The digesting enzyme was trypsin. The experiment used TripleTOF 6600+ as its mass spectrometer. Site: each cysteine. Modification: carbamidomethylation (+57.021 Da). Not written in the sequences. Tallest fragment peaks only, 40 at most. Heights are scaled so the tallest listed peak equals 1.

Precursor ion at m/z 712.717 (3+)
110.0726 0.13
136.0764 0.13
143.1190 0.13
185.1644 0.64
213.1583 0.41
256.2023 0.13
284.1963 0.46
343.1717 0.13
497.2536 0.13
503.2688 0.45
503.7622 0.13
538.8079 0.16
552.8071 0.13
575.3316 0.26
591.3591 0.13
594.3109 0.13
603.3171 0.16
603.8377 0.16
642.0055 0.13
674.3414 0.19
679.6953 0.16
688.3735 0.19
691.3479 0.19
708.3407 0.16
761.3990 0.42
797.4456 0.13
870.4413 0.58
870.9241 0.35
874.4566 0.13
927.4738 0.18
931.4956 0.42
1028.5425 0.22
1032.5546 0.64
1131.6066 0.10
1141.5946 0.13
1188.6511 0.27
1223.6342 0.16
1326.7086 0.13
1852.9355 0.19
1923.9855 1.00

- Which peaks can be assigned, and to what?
  575.3316 (y4+), 761.3990 (y6+), 931.4956 (y8+), 1032.5546 (y9+), 1131.6066 (y10+), 1188.6511 (y11+), 870.4413 (y16++), 1852.9355 (y17+), 1923.9855 (y18+), 679.6953 (y19+++), 213.1583 (b2+), 284.1963 (b3+), 591.3591 (b6+), 503.2688 (b10++), 552.8071 (b11++), 603.3171 (b12++), 688.3735 (b14++), 594.3109 (b12-H2O++), 185.1644 (a2+), 256.2023 (a3+), 110.0726 (immonium H), 136.0764 (immonium Y)

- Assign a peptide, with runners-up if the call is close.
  {"VLAIGHGYHGVTGIADIWTR": 0.99}